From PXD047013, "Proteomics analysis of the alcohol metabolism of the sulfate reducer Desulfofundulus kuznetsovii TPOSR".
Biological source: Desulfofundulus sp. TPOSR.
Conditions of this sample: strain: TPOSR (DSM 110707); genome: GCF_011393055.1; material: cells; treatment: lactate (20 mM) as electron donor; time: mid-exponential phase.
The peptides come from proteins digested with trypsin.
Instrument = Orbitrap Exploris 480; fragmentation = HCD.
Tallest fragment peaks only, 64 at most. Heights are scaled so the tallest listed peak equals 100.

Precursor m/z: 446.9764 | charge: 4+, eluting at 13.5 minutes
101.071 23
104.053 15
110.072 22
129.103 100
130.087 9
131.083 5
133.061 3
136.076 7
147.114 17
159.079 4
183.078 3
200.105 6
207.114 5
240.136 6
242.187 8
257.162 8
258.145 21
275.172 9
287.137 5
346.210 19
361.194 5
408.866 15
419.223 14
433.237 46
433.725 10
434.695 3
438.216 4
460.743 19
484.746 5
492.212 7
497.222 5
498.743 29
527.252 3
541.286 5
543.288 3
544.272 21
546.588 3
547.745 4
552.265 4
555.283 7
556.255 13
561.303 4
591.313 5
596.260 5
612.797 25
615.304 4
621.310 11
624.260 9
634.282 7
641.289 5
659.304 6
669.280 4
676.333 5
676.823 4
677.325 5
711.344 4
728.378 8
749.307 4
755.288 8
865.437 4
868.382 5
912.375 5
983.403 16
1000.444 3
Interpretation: LKAYDHHMLDQSAQK
Match probability: 0.99
PTMs: none
Monoisotopic mass: 1783.8676 Da
Error: +5.0 ppm
Cleavages seen: 11 of 14
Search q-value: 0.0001
Protein: Small ribosomal subunit protein uS10 (rpsJ, A0A1M6G7F8)
Identified fragments: 101.071: immonium Q; 104.053: immonium M; 110.072: immonium H; 129.103: y1-H2O; 130.087: y1-NH3; 131.083: int SA-CO; 136.076: immonium Y; 147.114: y1; 159.079: int SA; 200.105: int AQ; 242.187: b2; 257.162: y2-H2O; 258.145: y2-NH3; 275.172: y2; 287.137: int QSA; 346.210: y3; 408.866: b10³⁺; 433.237: y4; 497.222: int HMLD; 498.743: b8²⁺; 543.288: y5-H2O; 544.272: y5-NH3; 555.283: b9²⁺; 561.303: y5; 591.313: b5; 612.797: b10²⁺; 659.304: y6-NH3; 676.333: y6; 676.823: b11²⁺; 677.325: b11²⁺ iso1; 711.344: b6-NH3; 728.378: b6; 865.437: b7